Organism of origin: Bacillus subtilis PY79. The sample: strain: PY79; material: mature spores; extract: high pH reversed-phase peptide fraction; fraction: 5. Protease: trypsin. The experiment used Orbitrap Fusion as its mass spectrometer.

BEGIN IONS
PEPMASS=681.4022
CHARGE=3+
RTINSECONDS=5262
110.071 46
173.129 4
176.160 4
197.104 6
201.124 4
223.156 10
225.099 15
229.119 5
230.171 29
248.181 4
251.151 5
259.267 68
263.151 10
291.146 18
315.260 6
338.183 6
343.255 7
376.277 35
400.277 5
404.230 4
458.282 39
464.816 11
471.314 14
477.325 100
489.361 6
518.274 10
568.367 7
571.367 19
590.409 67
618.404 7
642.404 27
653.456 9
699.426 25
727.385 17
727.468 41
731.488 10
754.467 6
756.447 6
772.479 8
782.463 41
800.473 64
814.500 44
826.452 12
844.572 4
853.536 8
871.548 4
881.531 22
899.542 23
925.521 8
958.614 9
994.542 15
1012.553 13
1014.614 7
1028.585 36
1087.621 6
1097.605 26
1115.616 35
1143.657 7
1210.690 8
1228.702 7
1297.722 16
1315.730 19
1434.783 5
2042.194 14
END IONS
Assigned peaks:
- 376.277: y1
- 477.325: y2
- 590.409: y3
- 727.468: y4
- 814.500: y5
- 1014.614: y7
- 1143.657: y8
- 343.255: b1
- 458.282: b2
- 571.367: b3
- 642.404: b4
- 699.426: b5
- 800.473: b6
- 899.542: b7
- 1028.585: b8
- 1115.616: b9
- 1228.702: b10
- 1315.730: b11
- 782.463: b6-H2O
- 881.531: b7-H2O
- 1097.605: b9-H2O
- 1210.690: b10-H2O
- 1297.722: b11-H2O
- 1434.783: b12-H2O
- 315.260: a1
- 772.479: a6
- 871.548: a7
- 1087.621: a9
- 2042.194: parent
- 173.129: int. TV-CO
- 197.104: int. SH-CO
- 201.124: int. TV
- 223.156: int. HI-CO
- 225.099: int. SH
- 229.119: int. DI
- 251.151: int. HI
- 338.183: int. ISH
- 110.071: immonium H
- 230.171: intact tag
Assignment: [TMT6plex]-IDIAGTVESISHITK[TMT6plex]
Match confidence: 99%
PTMs: a TMT 6/10/11-plex tag on the N-terminus and a TMT 6/10/11-plex tag on K15 | Monoisotopic mass: 2041.1825 Da | Precursor mass error: +1.1 ppm | Explained intensity: 76% | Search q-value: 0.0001 | Measured neutral mass: 2041.185 Da